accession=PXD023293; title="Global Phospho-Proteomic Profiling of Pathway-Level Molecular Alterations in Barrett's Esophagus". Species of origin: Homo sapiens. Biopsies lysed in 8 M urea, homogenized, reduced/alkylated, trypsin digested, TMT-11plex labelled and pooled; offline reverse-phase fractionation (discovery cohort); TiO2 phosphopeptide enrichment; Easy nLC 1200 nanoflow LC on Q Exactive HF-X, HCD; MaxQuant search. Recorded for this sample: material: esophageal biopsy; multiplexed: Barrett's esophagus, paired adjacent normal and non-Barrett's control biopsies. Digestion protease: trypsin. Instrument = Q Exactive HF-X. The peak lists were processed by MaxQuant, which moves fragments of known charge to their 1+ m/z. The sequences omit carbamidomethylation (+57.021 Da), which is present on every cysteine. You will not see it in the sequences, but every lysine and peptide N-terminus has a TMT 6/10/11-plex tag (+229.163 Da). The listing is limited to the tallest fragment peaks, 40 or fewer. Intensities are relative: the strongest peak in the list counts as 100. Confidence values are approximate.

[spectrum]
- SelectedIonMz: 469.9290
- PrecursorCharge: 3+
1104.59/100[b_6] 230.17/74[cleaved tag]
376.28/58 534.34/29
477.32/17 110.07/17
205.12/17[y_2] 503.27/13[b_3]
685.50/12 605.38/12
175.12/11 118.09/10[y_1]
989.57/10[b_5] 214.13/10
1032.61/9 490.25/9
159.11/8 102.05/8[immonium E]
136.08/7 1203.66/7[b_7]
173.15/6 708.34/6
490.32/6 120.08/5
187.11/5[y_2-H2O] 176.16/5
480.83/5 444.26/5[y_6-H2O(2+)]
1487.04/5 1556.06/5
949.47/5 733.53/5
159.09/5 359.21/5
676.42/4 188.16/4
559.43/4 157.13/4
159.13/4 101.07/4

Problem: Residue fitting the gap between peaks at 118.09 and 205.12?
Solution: The separation is 87.03, consistent with serine (S) at residue mass 87.03.

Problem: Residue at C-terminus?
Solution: V, that is, valine.

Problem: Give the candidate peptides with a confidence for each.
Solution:
1. TGDEKDVSV [secure, 99%]

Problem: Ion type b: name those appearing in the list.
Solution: b3, b5, b6 and b7.

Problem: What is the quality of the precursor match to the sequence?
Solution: theoretical_mz=469.9292; error=-0.5 ppm.